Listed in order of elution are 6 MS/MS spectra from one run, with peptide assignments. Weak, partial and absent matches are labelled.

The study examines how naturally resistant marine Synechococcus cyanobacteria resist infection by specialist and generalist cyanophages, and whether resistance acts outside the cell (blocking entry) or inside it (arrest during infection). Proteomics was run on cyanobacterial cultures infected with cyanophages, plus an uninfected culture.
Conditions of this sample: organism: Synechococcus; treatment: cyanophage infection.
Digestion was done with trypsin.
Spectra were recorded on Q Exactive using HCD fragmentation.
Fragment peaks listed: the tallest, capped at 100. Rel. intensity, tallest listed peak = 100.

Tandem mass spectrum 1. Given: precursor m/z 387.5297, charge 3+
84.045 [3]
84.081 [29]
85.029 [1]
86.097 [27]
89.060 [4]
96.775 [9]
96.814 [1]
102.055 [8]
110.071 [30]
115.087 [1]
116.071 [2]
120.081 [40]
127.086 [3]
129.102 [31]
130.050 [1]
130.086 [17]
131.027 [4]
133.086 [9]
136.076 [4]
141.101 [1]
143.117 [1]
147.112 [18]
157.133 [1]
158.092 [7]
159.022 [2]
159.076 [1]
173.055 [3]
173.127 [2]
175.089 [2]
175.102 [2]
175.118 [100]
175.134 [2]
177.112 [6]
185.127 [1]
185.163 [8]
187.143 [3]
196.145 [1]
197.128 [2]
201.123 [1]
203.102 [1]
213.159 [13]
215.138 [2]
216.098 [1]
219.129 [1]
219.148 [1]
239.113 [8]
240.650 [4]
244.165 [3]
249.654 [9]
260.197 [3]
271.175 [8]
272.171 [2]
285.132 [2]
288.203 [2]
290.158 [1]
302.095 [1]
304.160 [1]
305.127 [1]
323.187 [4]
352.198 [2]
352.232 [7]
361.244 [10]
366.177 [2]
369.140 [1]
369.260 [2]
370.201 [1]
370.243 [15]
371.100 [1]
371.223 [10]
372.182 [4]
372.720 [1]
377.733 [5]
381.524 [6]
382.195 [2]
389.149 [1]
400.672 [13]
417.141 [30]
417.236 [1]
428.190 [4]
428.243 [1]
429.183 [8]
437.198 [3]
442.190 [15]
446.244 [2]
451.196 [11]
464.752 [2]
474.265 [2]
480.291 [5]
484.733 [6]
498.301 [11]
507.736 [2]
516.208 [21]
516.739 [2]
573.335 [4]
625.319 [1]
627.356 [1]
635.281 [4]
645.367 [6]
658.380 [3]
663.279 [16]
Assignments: 147.11 -> y1 +K; 260.20 -> y2 +L; 361.24 -> y3 +T; 498.30 -> y4 +H; 249.65 -> y4^2; 645.37 -> y5 +F; 323.19 -> y5^2; 372.72 -> y6^2 +V; 428.24 -> y7^2 +E(-h2o); 417.14 -> b4; 516.21 -> b5 +V; 663.28 -> b6 +F; 400.67 -> b7^2 +H; 451.20 -> b8^2 +T; 507.74 -> b9^2 +L; 129.10 -> y1-H2O; 130.09 -> y1-NH3; 480.29 -> y4-H2O; 240.65 -> y4-H2O^2; 627.36 -> y5-H2O; 442.19 -> b8-H2O^2; 389.15 -> a4; 635.28 -> a6; 381.52 -> precursor-H2O^3; 159.08 -> internal GT; 187.14 -> internal TL-CO; 197.13 -> internal TL-H2O; 215.14 -> internal TL; 239.11 -> internal HT; 285.13 -> internal FH; 352.20 -> internal HTL; 84.08 -> immonium K-NH3; 86.10 -> immonium L/I; 110.07 -> immonium H; 120.08 -> immonium F
Possible peptides: {"M(ox)GTE(-h2o)VFHTLK": "65%", "M(ox)GT(-h2o)EVFHTLK": "20%"}

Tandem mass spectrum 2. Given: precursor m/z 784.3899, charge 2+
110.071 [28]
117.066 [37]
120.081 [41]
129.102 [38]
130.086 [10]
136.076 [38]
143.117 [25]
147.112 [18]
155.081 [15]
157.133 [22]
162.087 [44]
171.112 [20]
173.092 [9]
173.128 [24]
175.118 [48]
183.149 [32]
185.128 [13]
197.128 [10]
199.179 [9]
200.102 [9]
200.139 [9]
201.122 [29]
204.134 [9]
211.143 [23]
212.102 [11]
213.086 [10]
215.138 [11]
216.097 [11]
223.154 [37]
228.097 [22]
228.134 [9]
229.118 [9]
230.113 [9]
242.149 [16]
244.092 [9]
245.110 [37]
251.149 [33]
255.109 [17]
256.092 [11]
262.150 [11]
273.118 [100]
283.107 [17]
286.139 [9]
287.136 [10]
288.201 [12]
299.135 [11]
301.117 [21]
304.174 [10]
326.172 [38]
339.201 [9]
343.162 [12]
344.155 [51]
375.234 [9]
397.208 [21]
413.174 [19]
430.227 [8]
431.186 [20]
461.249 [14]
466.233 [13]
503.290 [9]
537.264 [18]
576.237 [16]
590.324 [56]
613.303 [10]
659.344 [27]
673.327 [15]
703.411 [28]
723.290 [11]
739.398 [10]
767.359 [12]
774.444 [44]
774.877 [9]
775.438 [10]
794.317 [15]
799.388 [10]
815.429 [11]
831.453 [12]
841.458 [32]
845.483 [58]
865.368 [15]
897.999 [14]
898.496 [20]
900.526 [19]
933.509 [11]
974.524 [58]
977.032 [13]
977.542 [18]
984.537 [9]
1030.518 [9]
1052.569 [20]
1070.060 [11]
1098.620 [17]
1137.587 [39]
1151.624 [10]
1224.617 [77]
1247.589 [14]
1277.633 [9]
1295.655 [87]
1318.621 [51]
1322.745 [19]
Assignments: 175.12 -> y1 +R; 262.15 -> y2 +S; 375.23 -> y3 +L; 503.29 -> y4 +Q; 590.32 -> y5 +S; 703.41 -> y6 +I; 774.44 -> y7 +A; 845.48 -> y8 +A; 974.52 -> y9 +E; 1137.59 -> y10 +Y; 1224.62 -> y11 +S; 1295.66 -> y12 +A; 273.12 -> b2 +(cam)-SQ; 344.16 -> b3 +A; 431.19 -> b4 +S; 723.29 -> b6 +YE; 865.37 -> b8 +AA; 1277.63 -> y12-H2O; 255.11 -> b2-H2O; 256.09 -> b2-NH3; 413.17 -> b4-H2O; 576.24 -> b5-H2O; 117.07 -> a1; 157.13 -> internal AI-CO; 173.13 -> internal IS-CO; 185.13 -> internal AI; 200.10 -> internal QA; 201.12 -> internal IS; 216.10 -> internal SQ; 242.15 -> internal QL; 287.14 -> internal QAS; 136.08 -> immonium Y
Possible peptides: {"(cam)-SQASYEAAISQLSR": "65%"}

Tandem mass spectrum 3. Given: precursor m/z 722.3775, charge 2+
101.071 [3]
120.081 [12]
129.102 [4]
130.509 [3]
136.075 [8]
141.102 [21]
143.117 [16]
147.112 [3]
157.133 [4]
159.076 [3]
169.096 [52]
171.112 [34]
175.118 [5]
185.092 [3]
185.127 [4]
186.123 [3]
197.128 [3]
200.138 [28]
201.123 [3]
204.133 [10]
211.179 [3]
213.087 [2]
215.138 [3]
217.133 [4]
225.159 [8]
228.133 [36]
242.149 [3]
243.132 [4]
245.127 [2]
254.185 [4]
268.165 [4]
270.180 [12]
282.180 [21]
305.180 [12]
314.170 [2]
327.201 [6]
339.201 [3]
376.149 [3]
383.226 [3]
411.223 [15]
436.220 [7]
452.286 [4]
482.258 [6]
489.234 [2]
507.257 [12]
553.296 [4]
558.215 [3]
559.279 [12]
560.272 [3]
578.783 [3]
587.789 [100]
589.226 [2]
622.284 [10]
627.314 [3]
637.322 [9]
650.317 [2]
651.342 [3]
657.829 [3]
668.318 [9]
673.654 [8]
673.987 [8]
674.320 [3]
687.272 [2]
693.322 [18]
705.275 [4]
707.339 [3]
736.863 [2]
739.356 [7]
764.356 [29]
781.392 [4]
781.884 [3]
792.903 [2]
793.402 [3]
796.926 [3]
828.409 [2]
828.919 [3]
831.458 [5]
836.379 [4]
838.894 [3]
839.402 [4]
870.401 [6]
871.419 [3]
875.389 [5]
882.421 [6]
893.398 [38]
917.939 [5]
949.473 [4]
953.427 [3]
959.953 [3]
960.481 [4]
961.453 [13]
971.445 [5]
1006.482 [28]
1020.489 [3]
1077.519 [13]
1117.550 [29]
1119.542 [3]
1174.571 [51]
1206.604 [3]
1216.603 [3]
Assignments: 204.13 -> y1 +K(cam); 305.18 -> y2 +T; 436.22 -> y3 +M; 507.26 -> y4 +A; 622.28 -> y5 +D; 693.32 -> y6 +A; 764.36 -> y7 +A; 893.40 -> y8 +E; 1006.48 -> y9 +I; 1077.52 -> y10 +A; 1174.57 -> y11 +P; 587.79 -> y11^2; 637.32 -> y12^2 +V; 171.11 -> b2 +GL; 270.18 -> b3 +V; 186.12 -> y1-H2O; 875.39 -> y8-H2O; 578.78 -> y11-H2O^2; 143.12 -> a2; 141.10 -> internal PA-CO; 157.13 -> internal AI-CO; 169.10 -> internal PA; 185.13 -> internal AI; 197.13 -> internal VP; 215.14 -> internal IE-CO; 243.13 -> internal IE; 268.17 -> internal VPA; 282.18 -> internal PAI; 314.17 -> internal AIE; 411.22 -> internal PAIE; 482.26 -> internal PAIEA; 553.30 -> internal PAIEAA
Possible peptides: {"GLVPAIEAADAMTK(cam)": "70%"}

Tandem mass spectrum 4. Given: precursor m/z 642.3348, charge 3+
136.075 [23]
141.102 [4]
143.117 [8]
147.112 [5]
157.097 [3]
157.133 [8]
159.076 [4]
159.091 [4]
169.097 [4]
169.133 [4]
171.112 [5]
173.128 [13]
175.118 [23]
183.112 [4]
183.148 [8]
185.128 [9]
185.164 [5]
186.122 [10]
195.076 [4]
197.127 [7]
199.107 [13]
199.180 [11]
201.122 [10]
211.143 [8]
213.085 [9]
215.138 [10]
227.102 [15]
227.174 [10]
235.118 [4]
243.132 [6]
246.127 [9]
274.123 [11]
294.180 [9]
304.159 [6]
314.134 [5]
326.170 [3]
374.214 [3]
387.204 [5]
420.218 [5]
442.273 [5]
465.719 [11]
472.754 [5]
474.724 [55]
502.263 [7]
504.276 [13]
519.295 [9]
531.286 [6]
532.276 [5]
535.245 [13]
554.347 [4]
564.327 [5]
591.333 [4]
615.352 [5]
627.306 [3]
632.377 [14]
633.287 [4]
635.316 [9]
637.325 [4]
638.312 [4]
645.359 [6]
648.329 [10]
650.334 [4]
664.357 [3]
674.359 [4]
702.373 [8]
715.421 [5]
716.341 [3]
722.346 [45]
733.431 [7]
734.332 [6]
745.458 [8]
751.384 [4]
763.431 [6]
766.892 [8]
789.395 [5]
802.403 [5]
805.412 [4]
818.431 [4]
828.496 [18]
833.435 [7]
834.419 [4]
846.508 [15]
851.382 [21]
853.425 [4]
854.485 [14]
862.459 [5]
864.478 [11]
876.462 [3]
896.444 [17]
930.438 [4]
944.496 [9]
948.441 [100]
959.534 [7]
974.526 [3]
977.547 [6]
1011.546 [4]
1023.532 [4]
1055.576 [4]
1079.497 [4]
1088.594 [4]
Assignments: 175.12 -> y1 +R; 304.16 -> y2 +E; 504.28 -> y4 +SI; 635.32 -> y5 +M; 722.35 -> y6 +S; 851.38 -> y7 +E; 948.44 -> y8 +P; 474.72 -> y8^2; 519.30 -> b4; 632.38 -> b5 +I; 745.46 -> b6 +L; 846.51 -> b7 +T; 977.55 -> b8 +M; 930.44 -> y8-H2O; 465.72 -> y8-H2O^2; 638.31 -> y11-H2O^2; 751.38 -> y13-H2O^2; 502.26 -> b4-NH3; 615.35 -> b5-NH3; 828.50 -> b7-H2O; 959.53 -> b8-H2O; 637.33 -> b11-NH3^2; 802.40 -> b14-H2O^2; 173.13 -> internal SI-CO; 183.11 -> internal SI-H2O; 197.13 -> internal LT-H2O; 199.11 -> internal PE-CO; 199.18 -> internal LI-CO; 201.12 -> internal SI; 215.14 -> internal LT; 227.10 -> internal PE; 227.17 -> internal LI; 243.13 -> internal IE; 314.13 -> internal PES; 136.08 -> immonium Y
Possible peptides: {"(cam)-GYKLILTMPESMSIER": "45%", "GYK(cam)LILTMPESMSIER": "25%"}

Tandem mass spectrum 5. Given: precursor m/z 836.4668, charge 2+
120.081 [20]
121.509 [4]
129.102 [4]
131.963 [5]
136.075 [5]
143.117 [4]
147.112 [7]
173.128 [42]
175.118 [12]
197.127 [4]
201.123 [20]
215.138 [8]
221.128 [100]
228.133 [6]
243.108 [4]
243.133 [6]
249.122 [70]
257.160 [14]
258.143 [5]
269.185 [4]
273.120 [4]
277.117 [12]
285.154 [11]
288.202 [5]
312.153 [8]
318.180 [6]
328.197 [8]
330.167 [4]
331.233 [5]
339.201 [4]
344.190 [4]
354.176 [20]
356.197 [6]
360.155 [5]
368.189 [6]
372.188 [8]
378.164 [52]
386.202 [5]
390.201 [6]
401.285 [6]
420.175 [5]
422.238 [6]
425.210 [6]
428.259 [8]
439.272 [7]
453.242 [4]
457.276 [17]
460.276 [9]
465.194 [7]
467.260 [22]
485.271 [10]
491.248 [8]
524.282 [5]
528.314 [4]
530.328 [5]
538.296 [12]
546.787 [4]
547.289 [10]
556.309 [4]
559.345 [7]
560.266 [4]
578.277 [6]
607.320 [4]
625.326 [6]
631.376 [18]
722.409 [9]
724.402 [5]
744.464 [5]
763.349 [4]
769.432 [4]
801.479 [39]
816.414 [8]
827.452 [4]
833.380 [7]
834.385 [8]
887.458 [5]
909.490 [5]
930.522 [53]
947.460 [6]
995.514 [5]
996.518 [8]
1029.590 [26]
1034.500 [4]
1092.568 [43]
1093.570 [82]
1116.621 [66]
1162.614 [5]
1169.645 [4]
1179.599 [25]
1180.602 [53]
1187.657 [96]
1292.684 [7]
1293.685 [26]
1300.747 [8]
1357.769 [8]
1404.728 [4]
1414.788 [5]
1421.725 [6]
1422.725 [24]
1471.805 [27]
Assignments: 175.12 -> y1 +R; 288.20 -> y2 +L; 401.29 -> y3 +L; 530.33 -> y4 +E; 631.38 -> y5 +T; 744.46 -> y6 +I; 801.48 -> y7 +G; 930.52 -> y8 +E; 1029.59 -> y9 +V; 1116.62 -> y10 +S; 1187.66 -> y11 +A; 1300.75 -> y12 +I; 1357.77 -> y13 +G; 1414.79 -> y14 +G; 1471.81 -> y15 +G; 201.12 -> b2 +TV; 258.14 -> b3 +G; 372.19 -> b5 +GG; 485.27 -> b6 +I; 556.31 -> b7 +A; 1169.65 -> y11-H2O; 354.18 -> b5-H2O; 467.26 -> b6-H2O; 538.30 -> b7-H2O; 625.33 -> b8-H2O; 724.40 -> b9-H2O; 173.13 -> a2; 344.19 -> a5; 457.28 -> a6; 528.31 -> a7; 827.45 -> precursor-H2O^2; 228.13 -> internal GGI; 285.15 -> internal GGGI
Possible peptides: {"TVGGGIASVEGITELLR": "99%"}
Modifications: none
Precursor error: -0.7 ppm

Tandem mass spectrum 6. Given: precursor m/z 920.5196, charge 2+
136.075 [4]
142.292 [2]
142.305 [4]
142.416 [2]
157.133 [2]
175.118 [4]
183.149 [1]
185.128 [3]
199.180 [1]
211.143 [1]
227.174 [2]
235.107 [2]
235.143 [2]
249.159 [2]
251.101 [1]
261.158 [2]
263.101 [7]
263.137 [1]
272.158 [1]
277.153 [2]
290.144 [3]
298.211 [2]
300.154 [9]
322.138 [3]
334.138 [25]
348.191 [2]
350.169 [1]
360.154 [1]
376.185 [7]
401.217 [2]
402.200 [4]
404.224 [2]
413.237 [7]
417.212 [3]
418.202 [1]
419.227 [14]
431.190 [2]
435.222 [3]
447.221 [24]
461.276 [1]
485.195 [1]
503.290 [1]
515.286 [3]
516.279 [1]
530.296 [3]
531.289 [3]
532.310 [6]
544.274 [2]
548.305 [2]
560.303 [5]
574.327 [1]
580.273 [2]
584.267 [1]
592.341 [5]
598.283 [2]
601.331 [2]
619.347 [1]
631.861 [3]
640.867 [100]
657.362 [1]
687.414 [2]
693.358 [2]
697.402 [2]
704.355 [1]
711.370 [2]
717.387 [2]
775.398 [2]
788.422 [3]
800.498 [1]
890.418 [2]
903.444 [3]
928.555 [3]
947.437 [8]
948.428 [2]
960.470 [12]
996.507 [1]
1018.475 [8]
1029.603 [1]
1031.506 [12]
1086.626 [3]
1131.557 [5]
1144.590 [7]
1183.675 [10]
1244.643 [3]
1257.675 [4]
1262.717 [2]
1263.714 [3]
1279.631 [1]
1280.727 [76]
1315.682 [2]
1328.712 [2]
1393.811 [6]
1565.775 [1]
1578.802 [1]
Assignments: 175.12 -> y1 +R; 404.22 -> y4 +AAS; 503.29 -> y5 +V; 574.33 -> y6 +A; 687.41 -> y7 +L; 800.50 -> y8 +I; 928.56 -> y10 +GA; 1029.60 -> y11 +T; 1086.63 -> y12 +G; 1183.68 -> y13 +P; 592.34 -> y13^2; 1280.73 -> y14 +P; 640.87 -> y14^2; 1393.81 -> y15 +L; 697.40 -> y15^2; 263.10 -> b2 +FD; 334.14 -> b3 +A; 447.22 -> b4 +I; 560.30 -> b5 +L; 657.36 -> b6 +P; 1262.72 -> y14-H2O; 631.86 -> y14-H2O^2; 235.11 -> a2; 419.23 -> a4; 532.31 -> a5; 157.13 -> internal AI-CO; 183.15 -> internal LP-CO; 185.13 -> internal AI; 199.18 -> internal IL-CO; 211.14 -> internal LP; 227.17 -> internal IL; 298.21 -> internal AIL; 300.15 -> internal DAI; 413.24 -> internal DAIL; 1263.71 -> y14-H2O 13C
Possible peptides: {"FDAILPPGTGAILAVAASR": "99%"}
Modifications: none
Precursor error: -0.4 ppm